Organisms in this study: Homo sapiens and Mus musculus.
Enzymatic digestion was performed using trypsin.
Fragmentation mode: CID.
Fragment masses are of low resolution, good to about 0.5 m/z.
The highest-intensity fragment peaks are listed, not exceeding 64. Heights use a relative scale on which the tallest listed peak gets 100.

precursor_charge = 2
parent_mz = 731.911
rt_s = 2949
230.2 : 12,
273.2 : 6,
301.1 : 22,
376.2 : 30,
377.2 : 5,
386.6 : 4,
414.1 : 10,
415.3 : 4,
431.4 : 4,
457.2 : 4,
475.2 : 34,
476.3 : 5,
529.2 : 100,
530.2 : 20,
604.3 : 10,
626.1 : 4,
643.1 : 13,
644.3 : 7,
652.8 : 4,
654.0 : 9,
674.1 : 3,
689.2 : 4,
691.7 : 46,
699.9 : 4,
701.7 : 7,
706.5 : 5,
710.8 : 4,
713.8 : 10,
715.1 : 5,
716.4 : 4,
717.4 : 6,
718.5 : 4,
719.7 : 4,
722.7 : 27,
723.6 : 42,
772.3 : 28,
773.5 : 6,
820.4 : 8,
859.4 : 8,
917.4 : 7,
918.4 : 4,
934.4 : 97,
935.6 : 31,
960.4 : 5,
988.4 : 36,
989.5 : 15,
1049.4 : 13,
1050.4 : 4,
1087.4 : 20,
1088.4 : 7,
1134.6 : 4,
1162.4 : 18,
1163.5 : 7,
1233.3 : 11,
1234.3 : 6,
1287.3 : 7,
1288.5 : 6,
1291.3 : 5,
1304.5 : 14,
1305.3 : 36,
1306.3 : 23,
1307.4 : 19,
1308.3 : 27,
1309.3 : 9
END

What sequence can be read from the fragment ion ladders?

Precursor m/z 731.911, charge 2+, neutral mass 1461.807 Da.

Reading the y ions from the C-terminus, with water plus a proton (19.018) as the start:
y1 376.2: +357.2 = K(+229.16)
y2 475.2: +99.0 = V
y3 604.3: +129.1 = E
y5 820.4: +216.1 = tentatively D + T, or E + S, order unknown
y6 934.4: +114.0 = N
y7 1049.4: +115.0 = D
y8 1162.4: +113.0 = L/I
From the end of the y ladder to the whole peptide (MH+): 300.4 = A with the terminal +229.16

b series, read from the N-terminus, beginning at a proton (1.007):
b1 301.1: +300.1 = A with the terminal +229.16
b2 414.1: +113.0 = L/I
b3 529.2: +115.1 = D
b4 643.1: +113.9 = N
b5 772.3: +129.2 = E
b6 859.4: +87.1 = S
b7 988.4: +129.0 = E
b8 1087.4: +99.0 = V
From the last b ion to the whole peptide (MH+, less water): 357.4 = K(+229.16)

Matched peptide: (+229.16)-ALDNESEVK(+229.16). Calculated mass: 1461.808 Da. These steps cannot tell L from I.

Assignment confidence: 99%
Fragment ions: 529.2 b3 | 934.4 y6 | 723.6 prec-NH3++ | 988.4 b7 | 475.2 y2 | 376.2 y1 | 772.3 b5 | 722.7 prec-H2O++ | 301.1 b1 | 530.2 b3 iso1 | 1087.4 b8 | 1162.4 y8 | 989.5 b7 iso1 | 1049.4 y7 | 643.1 b4 | 604.3 y3 | 414.1 b2 | 820.4 y5 | 859.4 b6 | 1163.5 y8 iso1 | 1088.4 b8 iso1 | 917.4 y6-NH3 | 476.3 y2 iso1 | 960.4 a7 | 377.2 y1 iso1 | 626.1 b4-NH3 | 457.2 y2-H2O | 918.4 y6-NH3 iso1 | 1050.4 y7 iso1